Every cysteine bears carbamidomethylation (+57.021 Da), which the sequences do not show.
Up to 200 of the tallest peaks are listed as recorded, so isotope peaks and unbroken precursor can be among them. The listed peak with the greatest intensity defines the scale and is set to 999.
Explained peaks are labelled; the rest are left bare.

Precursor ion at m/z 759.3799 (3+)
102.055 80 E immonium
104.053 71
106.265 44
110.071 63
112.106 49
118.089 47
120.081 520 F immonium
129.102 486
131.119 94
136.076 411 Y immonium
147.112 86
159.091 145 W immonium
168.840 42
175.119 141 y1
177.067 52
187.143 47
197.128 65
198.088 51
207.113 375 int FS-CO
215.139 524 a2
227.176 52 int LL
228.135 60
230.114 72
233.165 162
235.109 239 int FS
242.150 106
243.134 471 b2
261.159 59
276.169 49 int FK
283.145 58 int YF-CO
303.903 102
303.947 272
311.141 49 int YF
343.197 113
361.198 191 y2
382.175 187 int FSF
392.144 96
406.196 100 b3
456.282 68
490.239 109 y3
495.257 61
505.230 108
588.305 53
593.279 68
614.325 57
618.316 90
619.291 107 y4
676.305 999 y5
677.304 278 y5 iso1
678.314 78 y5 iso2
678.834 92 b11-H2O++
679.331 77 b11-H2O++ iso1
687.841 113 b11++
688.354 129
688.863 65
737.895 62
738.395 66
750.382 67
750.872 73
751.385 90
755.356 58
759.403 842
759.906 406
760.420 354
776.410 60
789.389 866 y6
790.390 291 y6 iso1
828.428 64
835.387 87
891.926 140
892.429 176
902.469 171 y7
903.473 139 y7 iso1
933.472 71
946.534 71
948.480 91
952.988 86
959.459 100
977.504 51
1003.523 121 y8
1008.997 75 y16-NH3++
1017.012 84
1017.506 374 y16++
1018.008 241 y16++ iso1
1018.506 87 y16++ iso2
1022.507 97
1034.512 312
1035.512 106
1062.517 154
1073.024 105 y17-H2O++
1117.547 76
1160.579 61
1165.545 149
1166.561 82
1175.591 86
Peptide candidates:
1. LEYFKPFSFNTLLGEEWR 90%
Molecular formula: C110H154N24O29; Mass error: -5.9 ppm; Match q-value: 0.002; Protein's organism: Mus musculus; Measured neutral mass: 2275.118 Da

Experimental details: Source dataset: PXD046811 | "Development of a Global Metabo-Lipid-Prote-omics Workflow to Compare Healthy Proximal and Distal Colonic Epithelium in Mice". The analysed material came from Mus musculus. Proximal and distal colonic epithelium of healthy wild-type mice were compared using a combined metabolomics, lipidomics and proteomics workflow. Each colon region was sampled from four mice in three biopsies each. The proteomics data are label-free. Conditions of this sample: genotype: wild type; health: healthy. Proteins were digested with trypsin. These are HCD spectra acquired on Q Exactive HF-X.